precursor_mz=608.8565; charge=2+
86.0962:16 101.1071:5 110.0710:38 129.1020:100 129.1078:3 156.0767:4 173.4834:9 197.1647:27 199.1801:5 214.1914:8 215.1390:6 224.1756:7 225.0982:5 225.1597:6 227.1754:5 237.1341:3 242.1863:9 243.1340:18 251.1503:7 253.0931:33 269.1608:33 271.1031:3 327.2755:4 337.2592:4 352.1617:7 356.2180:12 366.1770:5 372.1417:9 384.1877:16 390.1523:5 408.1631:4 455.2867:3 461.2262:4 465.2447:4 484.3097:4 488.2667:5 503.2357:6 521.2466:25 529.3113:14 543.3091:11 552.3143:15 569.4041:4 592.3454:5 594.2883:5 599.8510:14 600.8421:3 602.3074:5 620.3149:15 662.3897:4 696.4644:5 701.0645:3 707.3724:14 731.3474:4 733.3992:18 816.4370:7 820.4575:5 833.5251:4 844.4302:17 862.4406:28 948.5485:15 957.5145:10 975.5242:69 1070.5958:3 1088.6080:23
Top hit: KILELVHDHL, probability 0.99
PTMs: none
Calculated mass: 1215.6976 Da
Precursor mass error: +0.7 ppm
Cleavages seen: 9 of 9
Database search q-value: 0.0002
Protein's organism: Homo sapiens
Observed mass: 1215.698 Da
Annotation: 86.0962 -> L/I immonium; 101.1071 -> a1; 110.0710 -> H immonium; 199.1801 -> int(IL-CO); 214.1914 -> a2; 215.1390 -> int(LE-CO); 224.1756 -> b2-H2O; 225.0982 -> int(HD-CO); 225.1597 -> b2-NH3; 227.1754 -> int(IL); 237.1341 -> int(VH); 242.1863 -> b2; 243.1340 -> int(LE); 251.1503 -> y2-H2O; 253.0931 -> int(HD); 269.1608 -> y2; 327.2755 -> a3; 337.2592 -> b3-H2O; 352.1617 -> int(VHD); 356.2180 -> int(ILE); 366.1770 -> y3-H2O; 384.1877 -> y3; 390.1523 -> int(HDH); 455.2867 -> int(LELV); 465.2447 -> int(LVHD); 484.3097 -> b4; 488.2667 -> y8 2+; 503.2357 -> y4-H2O; 521.2466 -> y4; 543.3091 -> b9 2+; 599.8510 -> prec-H2O 2+; 602.3074 -> y5-H2O; 620.3149 -> y5; 696.4644 -> b6; 733.3992 -> y6; 833.5251 -> b7; 844.4302 -> y7-H2O; 862.4406 -> y7; 948.5485 -> b8; 957.5145 -> y8-H2O; 975.5242 -> y8; 1070.5958 -> y9-H2O; 1088.6080 -> y9

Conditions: Sample from Homo sapiens. Conditions of this sample: run type: fraction series; strain: SK-N-MC expressing HLA-A*02:01; material: cells; health: Ewing sarcoma; treatment: interferon gamma; dose: 100 IU/mL; time: 24 h; extract: HLA class I peptides (bb7.2 immunoprecipitation); fraction: 3. The peptides went into the measurement without being digested by a protease. Instrument and fragmentation method: Orbitrap Fusion, HCD.